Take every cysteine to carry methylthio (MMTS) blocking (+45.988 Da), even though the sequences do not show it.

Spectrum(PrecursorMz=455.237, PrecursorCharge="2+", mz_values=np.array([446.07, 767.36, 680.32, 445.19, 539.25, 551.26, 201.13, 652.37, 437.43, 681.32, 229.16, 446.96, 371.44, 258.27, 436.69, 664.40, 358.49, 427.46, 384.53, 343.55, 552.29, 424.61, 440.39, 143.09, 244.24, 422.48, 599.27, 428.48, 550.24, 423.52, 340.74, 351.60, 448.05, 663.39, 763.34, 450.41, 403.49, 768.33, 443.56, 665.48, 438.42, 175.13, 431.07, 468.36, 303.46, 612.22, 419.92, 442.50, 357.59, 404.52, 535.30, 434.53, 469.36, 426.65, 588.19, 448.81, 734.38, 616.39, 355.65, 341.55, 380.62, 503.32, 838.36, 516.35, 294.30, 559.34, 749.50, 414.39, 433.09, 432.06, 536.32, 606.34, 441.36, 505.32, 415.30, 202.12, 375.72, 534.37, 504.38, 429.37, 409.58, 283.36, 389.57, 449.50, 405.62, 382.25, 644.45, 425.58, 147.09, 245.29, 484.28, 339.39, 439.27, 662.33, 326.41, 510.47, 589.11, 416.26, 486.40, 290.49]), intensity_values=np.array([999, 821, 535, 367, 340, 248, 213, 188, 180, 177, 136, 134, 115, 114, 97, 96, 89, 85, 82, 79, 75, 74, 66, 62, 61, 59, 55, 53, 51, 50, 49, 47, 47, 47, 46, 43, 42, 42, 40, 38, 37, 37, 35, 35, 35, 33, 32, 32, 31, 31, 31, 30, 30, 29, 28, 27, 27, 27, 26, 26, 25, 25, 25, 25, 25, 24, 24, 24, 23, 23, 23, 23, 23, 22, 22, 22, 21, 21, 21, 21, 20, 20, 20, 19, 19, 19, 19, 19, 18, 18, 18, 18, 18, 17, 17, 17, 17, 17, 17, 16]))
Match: AADLSTGFK (0.99)
Modifications: none
Calculated monoisotopic mass: 908.4603 Da
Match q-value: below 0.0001
Protein's organism: Bemisia tabaci
Measured neutral mass: 908.459 Da
Assigned peaks: 446.07 parent-H2O²⁺; 767.36 y7; 539.25 y5; 652.37 y6; 258.27 b3; 384.53 y7²⁺; 143.09 b2; 763.34 b8; 768.33 y7+i; 616.39 b7; 838.36 y8; 294.30 y2; 559.34 b6; 147.09 y1

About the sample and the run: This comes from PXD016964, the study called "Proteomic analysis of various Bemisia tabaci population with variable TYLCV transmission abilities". Biological source: Bemisia tabaci. Conditions of this sample: material: whole adult insects; medium: cotton seedlings. Protease for the digest: trypsin. Spectrometer: LTQ Orbitrap Velos. Fragment masses are of low resolution, good to about 0.5 m/z.